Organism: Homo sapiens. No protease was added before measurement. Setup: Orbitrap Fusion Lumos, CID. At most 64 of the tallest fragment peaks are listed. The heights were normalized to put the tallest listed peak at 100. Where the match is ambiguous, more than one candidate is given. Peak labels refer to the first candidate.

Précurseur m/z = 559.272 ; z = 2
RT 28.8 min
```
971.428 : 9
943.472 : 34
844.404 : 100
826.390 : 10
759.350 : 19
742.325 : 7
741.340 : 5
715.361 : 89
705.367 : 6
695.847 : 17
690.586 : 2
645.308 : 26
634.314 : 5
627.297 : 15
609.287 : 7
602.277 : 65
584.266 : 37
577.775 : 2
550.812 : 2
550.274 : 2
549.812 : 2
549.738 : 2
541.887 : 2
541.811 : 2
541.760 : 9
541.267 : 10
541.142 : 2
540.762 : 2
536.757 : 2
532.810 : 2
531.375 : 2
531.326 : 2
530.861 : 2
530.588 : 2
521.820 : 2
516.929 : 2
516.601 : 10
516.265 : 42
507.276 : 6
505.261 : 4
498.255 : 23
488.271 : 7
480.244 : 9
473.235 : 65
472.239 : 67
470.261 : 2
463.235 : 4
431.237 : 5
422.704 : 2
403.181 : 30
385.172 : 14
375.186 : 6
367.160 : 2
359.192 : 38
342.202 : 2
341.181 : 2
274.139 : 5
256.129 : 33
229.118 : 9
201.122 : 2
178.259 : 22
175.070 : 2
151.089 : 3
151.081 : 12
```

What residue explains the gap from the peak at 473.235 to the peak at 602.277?
gap=129.042; residue=glutamate (E); residue mass=129.043

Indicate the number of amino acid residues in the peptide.
A total of 11 residues.

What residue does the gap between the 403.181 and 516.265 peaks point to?
Gap of 113.084 observed, consistent with residue mass 113.084 for leucine or isoleucine (L/I).

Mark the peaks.
274.139 (y3+ +PAS), 403.181 (y4+ +E), 516.265 (y5+ +L), 645.308 (y6+ +E), 943.472 (y9+ +LQG), 175.070 (b2+ +SS), 473.235 (b5+ +LQG), 602.277 (b6+ +E), 715.361 (b7+ +L), 844.404 (b8+ +E), 256.129 (y3-H2O+), 385.172 (y4-H2O+), 498.255 (y5-H2O+), 627.297 (y6-H2O+), 584.266 (b6-H2O+), 826.390 (b8-H2O+), 201.122 (internal SL)

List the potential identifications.
SSLQGELEPAS
Match confidence: fairly confident
Next best: none

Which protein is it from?
Lysosomal-trafficking regulator (LYST, Q99698), residues 3054 to 3064.